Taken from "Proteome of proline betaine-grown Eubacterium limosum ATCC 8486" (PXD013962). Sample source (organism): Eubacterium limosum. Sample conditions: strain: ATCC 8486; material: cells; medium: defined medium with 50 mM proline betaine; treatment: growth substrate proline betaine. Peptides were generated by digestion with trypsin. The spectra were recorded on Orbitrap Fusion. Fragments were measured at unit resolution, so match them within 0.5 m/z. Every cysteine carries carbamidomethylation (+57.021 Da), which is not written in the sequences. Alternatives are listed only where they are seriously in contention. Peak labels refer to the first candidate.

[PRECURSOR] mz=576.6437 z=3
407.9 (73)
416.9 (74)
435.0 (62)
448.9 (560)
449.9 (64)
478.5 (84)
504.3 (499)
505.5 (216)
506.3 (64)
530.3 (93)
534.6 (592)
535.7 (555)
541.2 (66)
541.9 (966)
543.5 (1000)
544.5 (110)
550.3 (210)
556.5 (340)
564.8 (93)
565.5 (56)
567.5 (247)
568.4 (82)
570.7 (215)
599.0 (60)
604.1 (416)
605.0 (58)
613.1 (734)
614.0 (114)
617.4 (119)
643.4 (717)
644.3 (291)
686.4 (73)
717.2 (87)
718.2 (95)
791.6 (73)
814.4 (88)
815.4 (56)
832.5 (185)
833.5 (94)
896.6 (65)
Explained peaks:
| m/z | ion |
|---|---|
| 543.5 | y10²⁺ |
| 613.1 | b11²⁺ |
| 643.4 | b5 |
| 448.9 | b8²⁺ |
| 504.3 | y4 |
| 556.5 | b10²⁺ |
| 644.3 | b5 isotope |
| 570.7 | precursor-H2O³⁺ |
| 832.5 | y7 |
| 617.4 | y5 |
| 833.5 | y7 isotope |
| 530.3 | b4 |
| 814.4 | y7-H2O |
| 416.9 | y7²⁺ |
| 791.6 | b14²⁺ |
| 407.9 | y7-H2O²⁺ |
| 896.6 | b8 |
Possible sequences:
1) REPFIPGVNTIPEMK | 99%
Molecular formula: C78H126N20O22S | Monoisotopic mass: 1726.9076 Da | Precursor error: +1.0 ppm | Precursor neutral mass: 1726.909 Da